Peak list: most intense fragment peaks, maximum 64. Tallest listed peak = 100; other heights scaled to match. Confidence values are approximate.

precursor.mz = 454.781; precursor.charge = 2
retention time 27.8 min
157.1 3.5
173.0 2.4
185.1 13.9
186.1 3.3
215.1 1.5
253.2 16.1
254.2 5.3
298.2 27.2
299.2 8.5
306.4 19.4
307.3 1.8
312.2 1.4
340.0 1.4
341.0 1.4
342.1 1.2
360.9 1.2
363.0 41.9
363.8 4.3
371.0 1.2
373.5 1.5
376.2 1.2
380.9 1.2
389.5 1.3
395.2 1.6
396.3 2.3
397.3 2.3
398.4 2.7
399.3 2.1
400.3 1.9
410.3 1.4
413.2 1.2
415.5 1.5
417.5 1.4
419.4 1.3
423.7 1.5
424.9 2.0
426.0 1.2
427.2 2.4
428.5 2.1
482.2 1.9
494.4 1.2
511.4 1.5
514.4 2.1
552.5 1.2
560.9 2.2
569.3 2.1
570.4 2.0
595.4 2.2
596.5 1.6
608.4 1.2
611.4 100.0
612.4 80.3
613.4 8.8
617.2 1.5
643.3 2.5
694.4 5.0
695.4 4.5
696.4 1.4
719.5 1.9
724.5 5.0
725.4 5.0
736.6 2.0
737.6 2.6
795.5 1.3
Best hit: LAIPVNKPG, almost certain, 99%
Modifications: none; Elemental formula: C42H73N11O11; Calculated monoisotopic mass: 907.5491 Da; Matched intensity: 50%; Cleavages seen: 4 of 8; Order not fixed by the main ion series: L1-A2, V5-K7, P8-G9
Peak labels: 611.4 (y6), 363.0 (y7²⁺), 298.2 (b3), 306.4 (y6²⁺), 185.1 (b2), 724.5 (y7), 157.1 (a2), 173.0 (y2), 514.4 (y5)

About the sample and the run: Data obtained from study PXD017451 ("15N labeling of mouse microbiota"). Recorded for this sample: organism: Mus musculus gut microbiota; material: stool; treatment: 15N-labelled diet; mixture: labelled sample plus unlabelled day 0 reference. Digestion: trypsin. The spectra come from LTQ Orbitrap Elite, and fragmentation was by CID. The fragment scans are low resolution (about ±0.5 m/z).